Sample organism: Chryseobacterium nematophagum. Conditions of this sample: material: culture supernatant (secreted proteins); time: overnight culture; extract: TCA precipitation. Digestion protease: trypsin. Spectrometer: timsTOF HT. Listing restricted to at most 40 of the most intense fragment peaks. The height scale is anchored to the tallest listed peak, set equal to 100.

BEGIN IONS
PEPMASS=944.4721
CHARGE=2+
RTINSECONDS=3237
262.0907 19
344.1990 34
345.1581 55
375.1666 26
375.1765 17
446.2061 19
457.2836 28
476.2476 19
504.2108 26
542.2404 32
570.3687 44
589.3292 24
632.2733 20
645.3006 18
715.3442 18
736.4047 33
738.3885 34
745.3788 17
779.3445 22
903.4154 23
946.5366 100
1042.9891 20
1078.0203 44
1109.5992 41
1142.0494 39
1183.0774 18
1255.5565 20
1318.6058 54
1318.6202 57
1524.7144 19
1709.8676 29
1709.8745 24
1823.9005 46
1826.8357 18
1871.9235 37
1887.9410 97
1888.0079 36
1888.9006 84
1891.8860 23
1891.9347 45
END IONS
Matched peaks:
- 476.2476: y4
- 589.3292: y5 +L
- 736.4047: y6 +F
- 946.5366: y8 +PL
- 1109.5992: y9 +Y
- 262.0907: b2 +M[Oxidation]N
- 375.1666: b3 +I
- 504.2108: b4 +E
- 632.2733: b5 +Q
- 779.3445: b6 +F
- 715.3442: b6-CH4SO
- 1887.9410: parent
Best candidate: M[Oxidation]NIEQFYPLFLQSNK
Reliability: 99%
Calculated monoisotopic mass: 1886.9237 Da
Precursor error: +3.2 ppm
Share of listed intensity explained: 32%
Protein: UDP-N-acetylmuramoyl-tripeptide--D-alanyl-D-alanine ligase (murF, A0A3M7LBW2)
Organism: Chryseobacterium nematophagum
Precursor neutral mass: 1886.930 Da